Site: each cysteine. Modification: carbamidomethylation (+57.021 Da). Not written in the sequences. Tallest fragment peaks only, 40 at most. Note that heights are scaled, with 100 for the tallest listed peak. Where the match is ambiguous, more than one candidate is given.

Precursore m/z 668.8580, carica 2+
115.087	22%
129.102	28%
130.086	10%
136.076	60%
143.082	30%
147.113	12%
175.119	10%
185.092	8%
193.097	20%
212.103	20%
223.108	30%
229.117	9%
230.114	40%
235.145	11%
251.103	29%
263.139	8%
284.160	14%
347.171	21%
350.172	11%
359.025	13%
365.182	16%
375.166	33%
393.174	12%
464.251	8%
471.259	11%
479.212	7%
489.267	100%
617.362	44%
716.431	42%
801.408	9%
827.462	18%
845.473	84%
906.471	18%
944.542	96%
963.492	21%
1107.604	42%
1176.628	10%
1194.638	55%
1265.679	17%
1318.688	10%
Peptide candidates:
- AASYVEVKPTGSK, confident, 99%
Mods: none | Bond coverage: 9 of 12
Peak identities:
  115.087 a2
  129.102 y1-18
  130.086 y1-17
  136.076 Y immonium
  143.082 b2
  147.113 y1
  212.103 b3-18
  223.108 internal SY-28
  229.117 internal VE
  230.114 b3
  235.145 internal YV-28
  251.103 internal SY
  263.139 internal YV
  350.172 internal SYV
  365.182 a4
  375.166 b4-18
  393.174 b4
  464.251 b9-18^2+
  471.259 y5-18
  479.212 internal SYVE
  489.267 y5
  617.362 y6
  716.431 y7
  827.462 y8-18
  845.473 y8
  944.542 y9
  1107.604 y10
  1176.628 y11-18
  1194.638 y11
  1265.679 y12

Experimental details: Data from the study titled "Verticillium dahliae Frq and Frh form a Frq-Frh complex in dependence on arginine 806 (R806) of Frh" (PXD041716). Biological source: Verticillium dahliae JR2. Conditions of this sample: strain: JR2; material: mycelium; medium: simulated xylem medium; time: 2 days; extract: GFP pull-down eluate. For digestion, trypsin was used. Mass spectrometer: Q Exactive HF. Peaks come from MaxQuant's processed lists, in which most multiply charged fragments are given as 1+.